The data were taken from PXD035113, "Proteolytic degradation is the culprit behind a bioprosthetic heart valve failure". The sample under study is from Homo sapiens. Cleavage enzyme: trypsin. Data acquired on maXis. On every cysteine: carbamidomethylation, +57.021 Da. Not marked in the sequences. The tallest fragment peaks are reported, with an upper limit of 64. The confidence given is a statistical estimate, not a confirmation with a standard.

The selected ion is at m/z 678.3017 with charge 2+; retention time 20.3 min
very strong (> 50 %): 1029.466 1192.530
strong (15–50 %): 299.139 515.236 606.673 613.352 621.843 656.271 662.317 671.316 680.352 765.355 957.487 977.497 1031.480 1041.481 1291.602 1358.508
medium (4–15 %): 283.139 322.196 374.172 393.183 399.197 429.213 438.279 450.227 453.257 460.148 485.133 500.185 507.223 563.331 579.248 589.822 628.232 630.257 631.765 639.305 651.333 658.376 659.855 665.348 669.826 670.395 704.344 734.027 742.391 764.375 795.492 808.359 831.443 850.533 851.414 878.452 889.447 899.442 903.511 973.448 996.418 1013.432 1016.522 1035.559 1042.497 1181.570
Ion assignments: 613.35 is y4, 742.39 is y5, 429.21 is y6 2+, 1029.47 is y8, 515.24 is y8 2+, 1192.53 is y9, 299.14 is a2
Suggested sequence: YYGDDEKYFR (confident)
Chemical formula: C63H82N14O20; Precursor error: +4.3 ppm; From protein: Complement component C8 alpha chain (C8A, P07357); Species: Homo sapiens; Precursor neutral mass: 1354.589 Da